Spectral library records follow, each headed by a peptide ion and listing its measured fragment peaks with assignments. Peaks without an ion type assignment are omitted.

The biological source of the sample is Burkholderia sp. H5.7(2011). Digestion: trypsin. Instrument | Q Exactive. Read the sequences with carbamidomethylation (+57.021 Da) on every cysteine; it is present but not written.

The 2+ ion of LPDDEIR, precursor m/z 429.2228
70.066=80.71(imm(P)) 86.097=100.00(imm(L/I)) 158.093=3.18(y1-NH3+) 175.119=15.54(y1+) 183.150=6.53(a2+) 185.093=7.04(int. PD-CO) 213.087=8.69(int. PD) 288.203=15.82(y2+)
328.115=3.24(int. PDD) 372.680=76.51(y6++) 417.246=10.00(y3+) 457.159=4.32(int. PDDE) 532.273=23.00(y4+) 647.299=45.19(y5+) 744.351=26.22(y6+)
Probability: 99%

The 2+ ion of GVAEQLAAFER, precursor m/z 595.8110
84.045=14.42(imm(E-H2O)) 86.097=93.36(imm(L/I)) 101.071=10.73(imm(Q)) 120.081=48.78(imm(F)) 129.102=92.68(a2+) 157.097=48.68(b2+) 173.091=29.98(int. AE-CO) 175.118=53.66(y1+)
201.087=50.68(int. AE) 228.134=43.02(b3+) 329.144=11.97(int. AEQ) 357.175=9.34(b4+) 451.228=24.32(y3+) 522.265=48.63(y4+) 593.304=100.00(y5+) 706.390=93.55(y6+)
834.443=59.03(y7+) 963.482=39.82(y8+) 1034.515=35.60(y9+)
Probability: 99%

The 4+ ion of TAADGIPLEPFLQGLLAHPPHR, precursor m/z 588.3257
173.092=15.26(b2+) 175.119=15.91(y1+) 183.150=32.52(int. IP-CO) 211.145=29.61(int. IP) 245.129=30.08(y4-NH3++) 253.646=5.68(y4++) 340.187=30.91(int. PLE) 358.215=10.59(int. PFL)
409.231=12.41(y3+) 416.177=11.33(b5+) 494.949=21.04(y13+++) 499.290=12.11(y9++) 501.266=12.96(a6+) 506.284=100.00(y4+) 511.252=18.21(b6-H2O+) 529.262=30.47(b6+)
554.806=14.32(y10-NH3++) 563.318=11.75(y10++) 619.859=26.88(y11++) 643.341=20.19(y5+) 693.387=14.07(y12++) 714.383=21.88(y6+) 741.923=42.29(y13++) 797.440=5.34(y14-H2O++)
827.462=21.15(y7+) 997.574=28.74(y9+) 1125.622=12.27(y10+)
Probability: 99%

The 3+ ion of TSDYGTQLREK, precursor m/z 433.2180
129.103=23.19(y1-H2O+) 130.087=6.92(y1-NH3+) 136.076=100.00(imm(Y)) 147.113=8.87(y1+) 161.092=54.93(a2+) 171.077=8.44(b2-H2O+) 175.072=8.28(int. SD-CO) 189.087=22.27(b2+)
203.067=12.10(int. SD) 251.103=61.13(int. DY-CO) 279.098=11.18(int. DY) 286.102=6.88(b3-H2O+) 387.727=7.98(y6++) 416.238=25.68(y7++) 488.764=8.98(y8-H2O++) 497.771=27.86(y8++)
545.343=23.79(y4+) 555.281=9.82(y9++) 598.802=9.70(y10++) 656.377=6.74(y5-NH3+) 673.400=24.61(y5+) 774.446=16.92(y6+) 813.459=6.91(y7-H2O+) 831.470=60.25(y7+)
994.539=6.88(y8+) 995.535=8.24(y8+ M+1)
Probability: 99%